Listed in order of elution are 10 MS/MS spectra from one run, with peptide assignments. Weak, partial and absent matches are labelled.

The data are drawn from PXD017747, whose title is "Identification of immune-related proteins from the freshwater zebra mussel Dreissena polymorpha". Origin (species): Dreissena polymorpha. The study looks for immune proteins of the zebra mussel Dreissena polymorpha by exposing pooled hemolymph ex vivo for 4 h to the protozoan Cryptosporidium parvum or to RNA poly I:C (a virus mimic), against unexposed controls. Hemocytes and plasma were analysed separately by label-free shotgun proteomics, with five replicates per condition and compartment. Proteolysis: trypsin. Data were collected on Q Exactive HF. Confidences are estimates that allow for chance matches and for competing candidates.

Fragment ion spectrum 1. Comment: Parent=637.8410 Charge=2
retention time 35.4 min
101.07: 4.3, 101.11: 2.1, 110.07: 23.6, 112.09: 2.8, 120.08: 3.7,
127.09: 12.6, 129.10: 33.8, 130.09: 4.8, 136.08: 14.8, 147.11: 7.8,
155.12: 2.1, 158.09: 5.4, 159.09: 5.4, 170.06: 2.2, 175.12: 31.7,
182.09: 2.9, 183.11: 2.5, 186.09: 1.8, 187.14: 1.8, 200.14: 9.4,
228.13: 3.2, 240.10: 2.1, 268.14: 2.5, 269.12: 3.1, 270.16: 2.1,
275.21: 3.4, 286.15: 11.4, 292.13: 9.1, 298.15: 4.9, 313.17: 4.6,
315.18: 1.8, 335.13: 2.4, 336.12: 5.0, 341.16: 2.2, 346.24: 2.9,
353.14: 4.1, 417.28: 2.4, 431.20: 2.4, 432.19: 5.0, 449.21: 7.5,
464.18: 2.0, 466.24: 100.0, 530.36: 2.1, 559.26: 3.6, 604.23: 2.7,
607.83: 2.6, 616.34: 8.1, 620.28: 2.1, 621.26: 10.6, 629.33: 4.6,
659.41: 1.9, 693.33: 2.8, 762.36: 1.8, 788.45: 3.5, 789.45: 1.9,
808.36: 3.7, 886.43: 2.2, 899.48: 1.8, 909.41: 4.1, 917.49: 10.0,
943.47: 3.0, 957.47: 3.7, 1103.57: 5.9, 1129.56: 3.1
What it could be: none found

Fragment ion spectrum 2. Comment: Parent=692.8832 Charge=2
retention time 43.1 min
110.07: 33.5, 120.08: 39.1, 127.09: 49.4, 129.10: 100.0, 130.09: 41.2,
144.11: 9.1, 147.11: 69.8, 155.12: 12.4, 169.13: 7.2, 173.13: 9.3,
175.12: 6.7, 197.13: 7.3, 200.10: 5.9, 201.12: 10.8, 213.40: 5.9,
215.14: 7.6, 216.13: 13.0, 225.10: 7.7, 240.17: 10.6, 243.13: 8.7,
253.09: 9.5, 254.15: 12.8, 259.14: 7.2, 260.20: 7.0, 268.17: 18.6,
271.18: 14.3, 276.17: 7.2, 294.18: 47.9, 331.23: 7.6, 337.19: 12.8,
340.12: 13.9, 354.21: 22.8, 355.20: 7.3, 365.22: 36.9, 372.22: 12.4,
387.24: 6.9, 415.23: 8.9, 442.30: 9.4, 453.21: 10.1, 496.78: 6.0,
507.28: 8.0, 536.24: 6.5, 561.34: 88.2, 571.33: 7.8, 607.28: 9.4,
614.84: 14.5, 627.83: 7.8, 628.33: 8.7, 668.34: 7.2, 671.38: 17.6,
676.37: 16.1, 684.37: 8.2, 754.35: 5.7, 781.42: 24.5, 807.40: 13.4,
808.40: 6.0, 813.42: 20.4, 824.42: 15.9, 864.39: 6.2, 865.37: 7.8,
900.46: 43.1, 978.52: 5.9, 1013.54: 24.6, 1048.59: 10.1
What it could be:
  [Carbamyl]-ISKLSHDPVAFK 45%
  ISK[Carbamyl]LSHDPVAFK 40%
The peaks do not settle the modification site.
Assignments for the first candidate: 110.07 immonium H, 120.08 immonium F, 129.10 a1, 130.09 y1-NH3, 147.11 y1, 169.13 int PV-CO, 173.13 int LS-CO, 197.13 int PV, 201.12 int LS, 216.13 a2, 225.10 int SH, 253.09 int HD, 268.17 int PVA, 276.17 y2-H2O, 294.18 y2, 340.12 int SHD, 354.21 b3-H2O, 355.20 b6²⁺, 365.22 y3, 372.22 b3, 415.23 int PVAF, 453.21 int LSHD, 507.28 y9²⁺, 561.34 y5, 571.33 y10²⁺, 614.84 y11²⁺, 676.37 y6, 684.37 parent-NH3²⁺, 807.40 b7-NH3, 813.42 y7, 824.42 b7, 900.46 y8, 1013.54 y9

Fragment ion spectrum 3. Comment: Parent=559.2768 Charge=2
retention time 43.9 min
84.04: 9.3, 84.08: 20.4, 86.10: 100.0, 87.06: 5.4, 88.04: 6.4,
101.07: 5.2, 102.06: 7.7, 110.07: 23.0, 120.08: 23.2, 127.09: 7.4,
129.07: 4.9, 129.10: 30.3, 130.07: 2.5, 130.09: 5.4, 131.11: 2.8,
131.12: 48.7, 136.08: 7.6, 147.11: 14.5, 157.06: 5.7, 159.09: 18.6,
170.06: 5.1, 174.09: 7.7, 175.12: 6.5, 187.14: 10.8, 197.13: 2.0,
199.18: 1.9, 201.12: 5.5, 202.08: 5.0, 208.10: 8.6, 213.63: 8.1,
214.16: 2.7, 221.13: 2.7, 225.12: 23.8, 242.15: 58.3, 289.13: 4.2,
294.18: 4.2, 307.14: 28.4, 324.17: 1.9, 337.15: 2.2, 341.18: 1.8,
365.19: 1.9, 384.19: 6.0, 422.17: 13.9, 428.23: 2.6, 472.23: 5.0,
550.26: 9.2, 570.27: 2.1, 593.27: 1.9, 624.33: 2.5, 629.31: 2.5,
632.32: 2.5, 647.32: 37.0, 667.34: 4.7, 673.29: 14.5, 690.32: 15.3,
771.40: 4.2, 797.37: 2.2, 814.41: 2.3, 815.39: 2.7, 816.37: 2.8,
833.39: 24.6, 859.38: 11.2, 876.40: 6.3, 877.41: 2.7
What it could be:
  LQWPK[Carbamyl]DC[Carbamidomethyl]K 80%
Assignments: 84.04 immonium Q-NH3, 84.08 immonium K-NH3, 86.10 immonium L/I, 88.04 immonium D, 101.07 immonium Q, 129.10 y1-H2O, 130.09 y1-NH3, 147.11 y1, 159.09 immonium W, 214.16 a2, 225.12 b2-NH3, 242.15 b2, 289.13 y2-H2O, 307.14 y2, 337.15 y5-NH3²⁺, 384.19 int PK[Carbamyl]D, 422.17 y3, 428.23 b3, 570.27 int WPK[Carbamyl]D, 593.27 y4, 673.29 y5-NH3, 690.32 y5, 859.38 y6-NH3, 876.40 y6

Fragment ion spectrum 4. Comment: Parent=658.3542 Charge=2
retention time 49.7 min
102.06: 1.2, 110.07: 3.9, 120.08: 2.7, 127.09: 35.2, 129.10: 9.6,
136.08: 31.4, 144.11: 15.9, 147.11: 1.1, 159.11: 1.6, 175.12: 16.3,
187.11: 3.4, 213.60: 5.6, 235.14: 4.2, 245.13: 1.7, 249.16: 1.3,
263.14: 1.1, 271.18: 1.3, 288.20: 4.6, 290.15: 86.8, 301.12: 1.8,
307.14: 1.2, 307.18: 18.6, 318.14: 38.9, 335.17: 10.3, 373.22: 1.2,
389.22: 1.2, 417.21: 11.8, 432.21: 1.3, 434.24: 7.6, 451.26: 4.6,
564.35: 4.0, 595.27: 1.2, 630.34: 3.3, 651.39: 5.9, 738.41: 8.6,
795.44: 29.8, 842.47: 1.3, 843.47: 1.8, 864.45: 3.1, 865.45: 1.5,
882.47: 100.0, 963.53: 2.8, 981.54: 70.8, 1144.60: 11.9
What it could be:
  K[Carbamyl]YVSGSSLYIR 85%
  [Carbamyl]-KYVSGSSLYIR 5%
The peaks do not settle the modification site.
Explained intensity: 72%; Order not shown by the fragments: none
Assignments for the first candidate: 136.08 immonium Y, 144.11 a1, 159.11 int VS-CO, 175.12 y1, 187.11 int VS, 235.14 int YV-CO, 263.14 int YV, 271.18 y2-NH3, 288.20 y2, 307.18 a2, 318.14 b2-NH3, 335.17 b2, 389.22 y7-H2O²⁺, 417.21 b3-NH3, 434.24 b3, 451.26 y3, 564.35 y4, 651.39 y5, 738.41 y6, 795.44 y7, 864.45 y8-H2O, 865.45 b8, 882.47 y8, 963.53 y9-H2O, 981.54 y9, 1144.60 y10

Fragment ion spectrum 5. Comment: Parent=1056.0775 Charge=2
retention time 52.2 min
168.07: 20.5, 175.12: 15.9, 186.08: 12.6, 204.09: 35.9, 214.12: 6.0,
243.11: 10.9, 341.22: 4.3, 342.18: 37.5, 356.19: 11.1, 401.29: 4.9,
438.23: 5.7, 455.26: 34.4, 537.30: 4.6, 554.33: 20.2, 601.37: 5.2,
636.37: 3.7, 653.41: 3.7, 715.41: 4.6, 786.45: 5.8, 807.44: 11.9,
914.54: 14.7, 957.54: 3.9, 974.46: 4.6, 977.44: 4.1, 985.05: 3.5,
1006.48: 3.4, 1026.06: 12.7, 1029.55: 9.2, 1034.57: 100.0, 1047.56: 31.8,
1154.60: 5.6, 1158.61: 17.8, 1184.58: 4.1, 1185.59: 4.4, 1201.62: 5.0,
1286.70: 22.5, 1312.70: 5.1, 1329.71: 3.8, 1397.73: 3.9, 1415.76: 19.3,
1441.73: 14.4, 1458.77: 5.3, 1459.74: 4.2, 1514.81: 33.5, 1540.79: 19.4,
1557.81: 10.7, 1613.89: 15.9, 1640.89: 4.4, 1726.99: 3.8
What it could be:
  VNQLVVEK[Carbamyl]EDKANAELLR 75%
  VNQLVVEKEDK[Carbamyl]ANAELLR 10%
The peaks do not settle the modification site.
Assignments for the first candidate: 175.12 y1, 214.12 b2, 243.11 int NQ, 341.22 int QLV, 342.18 b3, 356.19 int NQL, 401.29 y3, 438.23 b4-NH3, 455.26 b4, 537.30 b5-NH3, 554.33 b5, 601.37 y5, 636.37 b6-NH3, 653.41 b6, 715.41 y6, 786.45 y7, 914.54 y8, 1029.55 y9, 1047.56 parent-NH3²⁺, 1158.61 y10, 1312.70 y11-NH3, 1329.71 y11, 1441.73 y12-NH3, 1458.77 y12, 1540.79 y13-NH3, 1557.81 y13

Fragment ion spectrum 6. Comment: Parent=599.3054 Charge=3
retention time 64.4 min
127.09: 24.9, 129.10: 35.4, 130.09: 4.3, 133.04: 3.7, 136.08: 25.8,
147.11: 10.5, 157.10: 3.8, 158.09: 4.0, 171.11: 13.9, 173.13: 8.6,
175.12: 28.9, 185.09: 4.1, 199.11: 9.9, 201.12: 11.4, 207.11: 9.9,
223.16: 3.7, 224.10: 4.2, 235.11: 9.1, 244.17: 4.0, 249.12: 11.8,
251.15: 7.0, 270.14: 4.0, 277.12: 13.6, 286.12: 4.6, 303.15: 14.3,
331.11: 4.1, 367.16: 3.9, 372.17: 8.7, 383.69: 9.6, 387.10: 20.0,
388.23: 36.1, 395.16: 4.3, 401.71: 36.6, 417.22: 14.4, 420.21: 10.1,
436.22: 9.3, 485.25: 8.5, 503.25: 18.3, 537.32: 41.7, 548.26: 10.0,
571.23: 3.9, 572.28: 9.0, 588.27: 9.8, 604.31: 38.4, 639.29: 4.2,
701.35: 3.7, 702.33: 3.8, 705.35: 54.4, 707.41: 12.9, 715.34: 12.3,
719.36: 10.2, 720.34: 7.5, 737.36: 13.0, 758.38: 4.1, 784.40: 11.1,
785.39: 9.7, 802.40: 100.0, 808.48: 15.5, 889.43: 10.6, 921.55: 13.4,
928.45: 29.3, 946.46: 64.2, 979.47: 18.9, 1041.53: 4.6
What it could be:
  MK[Carbamyl]SISFIGSPTTDNVR 85%
Explained intensity: 62%; Taxon: Dreissena polymorpha; Order not shown by the fragments: M1-K2, S3-F6, N14-V15
Assignments: 157.10 int SP-CO, 158.09 y1-NH3, 171.11 int IG, 173.13 int SI-CO, 175.12 y1, 185.09 int SP, 199.11 int PT, 201.12 int SI, 207.11 int SF-CO, 235.11 int SF, 286.12 b2-NH3, 303.15 b2, 372.17 b3-H2O, 388.23 y3, 401.71 y7²⁺, 417.22 b7-NH3²⁺, 436.22 y8-H2O²⁺, 485.25 b4-H2O, 503.25 y4, 572.28 b5-H2O, 604.31 y5, 705.35 y6, 719.36 b6-H2O, 720.34 b6-NH3, 737.36 b6, 784.40 y7-H2O, 802.40 y7, 889.43 y8, 928.45 y9-H2O, 946.46 y9, 1041.53 y10-H2O

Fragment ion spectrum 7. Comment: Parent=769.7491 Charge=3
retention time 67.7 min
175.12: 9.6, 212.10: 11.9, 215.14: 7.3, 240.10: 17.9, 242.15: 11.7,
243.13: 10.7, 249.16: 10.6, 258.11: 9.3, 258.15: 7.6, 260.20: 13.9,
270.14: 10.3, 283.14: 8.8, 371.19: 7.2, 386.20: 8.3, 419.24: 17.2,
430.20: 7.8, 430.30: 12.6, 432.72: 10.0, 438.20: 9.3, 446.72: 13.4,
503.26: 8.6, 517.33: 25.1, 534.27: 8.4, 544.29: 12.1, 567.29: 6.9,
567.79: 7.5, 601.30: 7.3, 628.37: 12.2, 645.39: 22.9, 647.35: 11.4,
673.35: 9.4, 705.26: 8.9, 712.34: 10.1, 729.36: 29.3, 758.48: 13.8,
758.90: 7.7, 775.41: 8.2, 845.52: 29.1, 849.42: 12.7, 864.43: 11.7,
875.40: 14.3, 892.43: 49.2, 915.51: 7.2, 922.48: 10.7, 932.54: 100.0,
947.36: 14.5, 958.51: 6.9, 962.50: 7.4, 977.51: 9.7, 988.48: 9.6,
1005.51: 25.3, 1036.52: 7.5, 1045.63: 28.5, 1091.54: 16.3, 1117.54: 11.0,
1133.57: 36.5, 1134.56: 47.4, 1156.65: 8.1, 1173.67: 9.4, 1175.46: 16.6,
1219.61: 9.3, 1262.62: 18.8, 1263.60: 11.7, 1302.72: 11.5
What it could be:
  TRK[Carbamyl]DGQYLEQISSIQSGIIK 90%
Explained intensity: 67%; Taxon: Dreissena polymorpha; Order not shown by the fragments: T1-D4, G17-I18, I19-K20
Assignments: 240.10 int EQ-H2O, 242.15 int QI, 258.11 int EQ, 260.20 y2, 371.19 int LEQ, 386.20 int IQSG, 430.30 y4, 438.20 b7-NH3²⁺, 446.72 b7²⁺, 503.26 b8²⁺, 517.33 y5, 544.29 b4, 567.79 b9²⁺, 601.30 b5, 628.37 y6-NH3, 645.39 y6, 712.34 b6-NH3, 729.36 b6, 758.48 y7, 845.52 y8, 864.43 a7, 875.40 b7-NH3, 892.43 b7, 915.51 y9-NH3, 932.54 y9, 977.51 a8, 988.48 b8-NH3, 1005.51 b8, 1045.63 y10, 1117.54 b9-NH3, 1134.56 b9, 1156.65 y11-NH3, 1173.67 y11, 1262.62 b10, 1302.72 y12

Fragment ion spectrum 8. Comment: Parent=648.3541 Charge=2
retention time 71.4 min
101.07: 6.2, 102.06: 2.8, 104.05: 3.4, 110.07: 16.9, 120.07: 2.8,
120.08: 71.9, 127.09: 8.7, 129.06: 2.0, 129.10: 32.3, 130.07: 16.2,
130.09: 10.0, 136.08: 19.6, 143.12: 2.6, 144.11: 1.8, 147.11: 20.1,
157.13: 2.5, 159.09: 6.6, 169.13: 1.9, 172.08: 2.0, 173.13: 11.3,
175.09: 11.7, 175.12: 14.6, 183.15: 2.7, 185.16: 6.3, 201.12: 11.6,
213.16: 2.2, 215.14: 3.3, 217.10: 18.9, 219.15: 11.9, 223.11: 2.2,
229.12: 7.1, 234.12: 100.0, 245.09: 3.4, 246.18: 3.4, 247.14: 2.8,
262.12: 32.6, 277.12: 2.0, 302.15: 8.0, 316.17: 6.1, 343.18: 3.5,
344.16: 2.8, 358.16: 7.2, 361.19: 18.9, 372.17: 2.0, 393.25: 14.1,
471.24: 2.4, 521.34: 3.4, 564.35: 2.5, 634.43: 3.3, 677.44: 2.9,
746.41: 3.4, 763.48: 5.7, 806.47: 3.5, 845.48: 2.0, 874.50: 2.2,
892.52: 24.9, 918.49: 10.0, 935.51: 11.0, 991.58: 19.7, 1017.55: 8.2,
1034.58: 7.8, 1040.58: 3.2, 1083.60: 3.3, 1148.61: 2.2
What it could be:
  NFVEEIK[Carbamyl]FVK 85%
Explained intensity: 61%; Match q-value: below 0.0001; Taxon: Dreissena polymorpha; Order not shown by the fragments: N1-F2
Assignments: 102.06 immonium E, 120.08 immonium F, 129.10 y1-H2O, 130.09 y1-NH3, 147.11 y1, 201.12 int VE-CO, 219.15 int FV-CO, 229.12 int VE, 234.12 a2, 245.09 b2-NH3, 246.18 y2, 247.14 int FV, 262.12 b2, 343.18 b3-H2O, 344.16 b3-NH3, 358.16 int VEE, 361.19 b3, 393.25 y3, 471.24 int VEEI, 564.35 y4, 677.44 y5, 806.47 y6, 918.49 y7-NH3, 935.51 y7, 1017.55 y8-NH3, 1034.58 y8

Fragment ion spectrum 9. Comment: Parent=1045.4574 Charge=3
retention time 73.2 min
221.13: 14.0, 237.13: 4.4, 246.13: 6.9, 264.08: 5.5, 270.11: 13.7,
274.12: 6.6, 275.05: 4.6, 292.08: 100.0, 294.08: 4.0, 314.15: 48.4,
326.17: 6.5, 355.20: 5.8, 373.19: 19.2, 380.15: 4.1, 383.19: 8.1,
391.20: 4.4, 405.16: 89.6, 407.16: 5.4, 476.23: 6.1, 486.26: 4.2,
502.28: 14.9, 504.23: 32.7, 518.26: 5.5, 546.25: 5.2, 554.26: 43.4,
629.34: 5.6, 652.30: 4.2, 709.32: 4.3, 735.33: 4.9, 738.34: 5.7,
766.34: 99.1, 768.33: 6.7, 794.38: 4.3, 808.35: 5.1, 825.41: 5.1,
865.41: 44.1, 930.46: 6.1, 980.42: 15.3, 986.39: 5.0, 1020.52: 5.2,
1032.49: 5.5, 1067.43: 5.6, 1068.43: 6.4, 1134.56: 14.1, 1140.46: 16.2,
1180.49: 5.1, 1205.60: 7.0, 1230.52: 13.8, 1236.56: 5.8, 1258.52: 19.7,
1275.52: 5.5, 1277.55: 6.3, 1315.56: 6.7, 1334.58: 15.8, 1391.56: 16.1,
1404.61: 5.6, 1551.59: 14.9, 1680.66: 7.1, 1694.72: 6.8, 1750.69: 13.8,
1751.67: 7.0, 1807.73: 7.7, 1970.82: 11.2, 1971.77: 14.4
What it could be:
  MC[Carbamidomethyl]IVIGPDIYYQQC[Carbamidomethyl]GGHC[Carbamidomethyl]DVPDYTDR via the M+2 peak 98%
Explained intensity: 62%; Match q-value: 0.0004; Order not shown by the fragments: M1-C2, G6-I9, G15-H17, C18-D19, P21-D22, T24-R26
Assignments: 246.13 int C[Carbamidomethyl]I-CO, 264.08 a2, 270.11 int GPD, 274.12 int C[Carbamidomethyl]I, 292.08 b2, 326.17 int PDI, 373.19 int C[Carbamidomethyl]IV, 383.19 int IGPD, 391.20 y3, 405.16 b3, 476.23 a4, 504.23 b4, 554.26 y4, 652.30 int PDIYY, 766.34 y6, 865.41 y7, 1067.43 y17²⁺, 1140.46 y9, 1258.52 y21²⁺, 1391.56 y12, 1551.59 y13, 1807.73 y15

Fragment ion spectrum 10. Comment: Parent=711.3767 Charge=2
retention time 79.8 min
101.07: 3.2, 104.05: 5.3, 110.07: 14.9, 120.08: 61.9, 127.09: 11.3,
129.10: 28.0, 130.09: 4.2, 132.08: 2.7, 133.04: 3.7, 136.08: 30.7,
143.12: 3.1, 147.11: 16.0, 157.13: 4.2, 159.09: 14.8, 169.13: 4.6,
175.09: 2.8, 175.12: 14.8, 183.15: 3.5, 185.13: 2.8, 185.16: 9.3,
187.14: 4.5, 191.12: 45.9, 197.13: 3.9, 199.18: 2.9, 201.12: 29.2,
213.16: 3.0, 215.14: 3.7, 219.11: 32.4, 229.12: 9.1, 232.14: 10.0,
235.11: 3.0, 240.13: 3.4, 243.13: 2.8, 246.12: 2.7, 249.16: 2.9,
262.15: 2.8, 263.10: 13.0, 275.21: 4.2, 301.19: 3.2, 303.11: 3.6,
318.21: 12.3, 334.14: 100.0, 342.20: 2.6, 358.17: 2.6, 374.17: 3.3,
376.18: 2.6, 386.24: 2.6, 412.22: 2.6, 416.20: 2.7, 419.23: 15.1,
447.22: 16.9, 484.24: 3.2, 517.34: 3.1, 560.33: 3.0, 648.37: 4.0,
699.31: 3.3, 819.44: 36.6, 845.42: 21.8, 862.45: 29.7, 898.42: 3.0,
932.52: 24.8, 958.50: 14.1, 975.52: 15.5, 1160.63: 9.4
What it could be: unknown